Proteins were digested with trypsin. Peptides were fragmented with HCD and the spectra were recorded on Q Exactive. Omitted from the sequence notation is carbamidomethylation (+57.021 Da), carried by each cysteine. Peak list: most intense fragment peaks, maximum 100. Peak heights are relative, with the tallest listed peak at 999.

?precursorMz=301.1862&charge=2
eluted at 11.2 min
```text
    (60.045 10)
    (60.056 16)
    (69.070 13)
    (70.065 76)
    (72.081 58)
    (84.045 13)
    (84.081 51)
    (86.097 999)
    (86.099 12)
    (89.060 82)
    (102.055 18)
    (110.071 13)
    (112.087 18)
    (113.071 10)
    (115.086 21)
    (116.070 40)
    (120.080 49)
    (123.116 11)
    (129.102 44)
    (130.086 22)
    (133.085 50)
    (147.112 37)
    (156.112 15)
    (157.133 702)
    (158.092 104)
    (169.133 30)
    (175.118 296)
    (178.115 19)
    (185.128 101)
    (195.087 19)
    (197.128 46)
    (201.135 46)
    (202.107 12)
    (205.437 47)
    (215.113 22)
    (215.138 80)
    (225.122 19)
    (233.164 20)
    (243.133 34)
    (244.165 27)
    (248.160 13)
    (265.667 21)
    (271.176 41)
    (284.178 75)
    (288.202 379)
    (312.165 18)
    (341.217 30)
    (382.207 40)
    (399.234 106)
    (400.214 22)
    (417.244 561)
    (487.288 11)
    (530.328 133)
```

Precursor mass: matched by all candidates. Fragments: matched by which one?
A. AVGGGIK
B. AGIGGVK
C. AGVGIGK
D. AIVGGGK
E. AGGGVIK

The answer is AIVGGGK, option D. Counting the matched b and y ions gives 3 for A, 3 for B, 3 for C, 6 for D and 3 for E.

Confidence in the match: good, 85%
Ion assignments: y1 at 147.112; y5 at 417.244; y6 at 530.328; y6^2+ at 265.667; b2 at 185.128; b4 at 341.217; y1-H2O at 129.102; y1-NH3 at 130.086; y5-NH3 at 400.214; a2 at 157.133; V immonium at 72.081; K-NH3 immonium at 84.081; L/I immonium at 86.097